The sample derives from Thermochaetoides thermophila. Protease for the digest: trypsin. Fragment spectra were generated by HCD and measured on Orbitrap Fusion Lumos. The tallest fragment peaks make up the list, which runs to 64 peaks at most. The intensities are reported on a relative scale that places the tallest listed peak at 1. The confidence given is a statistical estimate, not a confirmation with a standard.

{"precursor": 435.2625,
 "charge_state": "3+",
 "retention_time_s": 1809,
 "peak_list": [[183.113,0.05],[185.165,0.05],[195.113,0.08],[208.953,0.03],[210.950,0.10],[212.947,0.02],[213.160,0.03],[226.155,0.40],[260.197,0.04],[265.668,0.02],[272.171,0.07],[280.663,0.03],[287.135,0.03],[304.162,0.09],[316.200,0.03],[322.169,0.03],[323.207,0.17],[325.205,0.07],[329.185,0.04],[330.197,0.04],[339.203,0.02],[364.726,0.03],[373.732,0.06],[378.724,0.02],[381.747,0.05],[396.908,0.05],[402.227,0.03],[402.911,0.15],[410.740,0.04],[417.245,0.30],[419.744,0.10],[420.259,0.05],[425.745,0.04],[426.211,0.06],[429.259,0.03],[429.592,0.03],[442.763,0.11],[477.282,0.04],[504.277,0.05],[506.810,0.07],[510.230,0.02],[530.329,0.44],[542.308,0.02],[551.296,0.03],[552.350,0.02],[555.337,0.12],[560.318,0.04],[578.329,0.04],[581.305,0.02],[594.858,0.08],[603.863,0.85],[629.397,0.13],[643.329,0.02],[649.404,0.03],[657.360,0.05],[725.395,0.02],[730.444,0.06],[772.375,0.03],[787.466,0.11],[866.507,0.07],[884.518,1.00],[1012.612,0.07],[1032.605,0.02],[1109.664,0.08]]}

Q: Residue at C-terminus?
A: Arginine [R].

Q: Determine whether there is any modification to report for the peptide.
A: No, none.

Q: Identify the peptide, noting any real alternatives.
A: PPPKPGTVLLER, 99%

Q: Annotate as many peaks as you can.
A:
185.165 → VL-CO internal
195.113 → b2
213.160 → VL internal
226.155 → PK internal
265.668 → y4^2
287.135 → y2-NH3
304.162 → y2
323.207 → PPK internal
378.724 → b8-H2O^2
402.911 → y11^3
417.245 → y3
420.259 → b4
429.259 → parent-H2O^3
429.592 → parent-H2O^3 isotope
442.763 → y8^2
477.282 → PPKPG internal
506.810 → y9^2
530.329 → y4
555.337 → y10^2
578.329 → PPKPGT internal
594.858 → y11-H2O^2
603.863 → y11^2
629.397 → y5
730.444 → y6
787.466 → y7
866.507 → y8-H2O
884.518 → y8
1012.612 → y9
1109.664 → y10